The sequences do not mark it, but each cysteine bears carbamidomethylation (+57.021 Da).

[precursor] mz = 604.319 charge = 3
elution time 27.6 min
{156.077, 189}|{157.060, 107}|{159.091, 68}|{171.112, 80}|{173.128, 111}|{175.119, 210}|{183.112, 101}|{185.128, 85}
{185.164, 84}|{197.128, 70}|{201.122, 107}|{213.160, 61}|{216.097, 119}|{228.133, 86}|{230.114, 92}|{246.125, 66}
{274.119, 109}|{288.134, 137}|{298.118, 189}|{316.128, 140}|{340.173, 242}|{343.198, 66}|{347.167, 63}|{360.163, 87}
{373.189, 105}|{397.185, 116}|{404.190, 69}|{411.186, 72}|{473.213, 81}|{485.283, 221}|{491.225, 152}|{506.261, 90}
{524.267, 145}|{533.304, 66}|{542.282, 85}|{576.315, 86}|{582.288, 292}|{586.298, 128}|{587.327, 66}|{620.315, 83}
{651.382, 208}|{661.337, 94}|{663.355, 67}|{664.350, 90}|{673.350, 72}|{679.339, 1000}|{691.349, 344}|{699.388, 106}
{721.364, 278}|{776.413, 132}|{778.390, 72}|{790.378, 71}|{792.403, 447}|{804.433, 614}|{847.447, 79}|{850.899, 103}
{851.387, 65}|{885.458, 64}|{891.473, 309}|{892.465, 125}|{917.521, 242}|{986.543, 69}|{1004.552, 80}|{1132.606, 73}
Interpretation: GGGPTHLAILSQPPDTIH
Probability correct: 99%
Backbone bonds with an ion: 9 of 17
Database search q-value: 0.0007
Observed mass: 1809.935 Da
Peptide ends: one end was not made by the enzyme
Order not shown by the fragments: G1-L7, P14-D15, T16-I17
Labelled peaks: y_1 156.077, y_5 582.288, y_6 679.339, y_6²⁺ 340.173, b_7 620.315, b_8 691.349, b_9 804.433, b_10 917.521, b_11 1004.552, b_12 1132.606, b_15²⁺ 721.364, y_6-H2O 661.337, y_7-NH3 790.378, b_8-H2O 673.350, b_11-H2O 986.543, a_8 663.355, int LS-CO 173.128, int LS-H2O 183.112, int LA 185.128, int LS 201.122, int SQ 216.097, int PPDT 411.186, int PPDTI 524.267

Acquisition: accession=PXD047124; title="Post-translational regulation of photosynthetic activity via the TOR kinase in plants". The sample comes from Nicotiana benthamiana. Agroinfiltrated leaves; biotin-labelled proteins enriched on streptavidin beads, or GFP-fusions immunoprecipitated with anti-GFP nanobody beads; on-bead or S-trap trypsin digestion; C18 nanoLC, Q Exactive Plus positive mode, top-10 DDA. Recorded for this sample: material: leaf; treatment: AZD-8055 (TOR inhibitor); dose: 10 µM. Proteolysis was carried out with trypsin. Fragmented by HCD.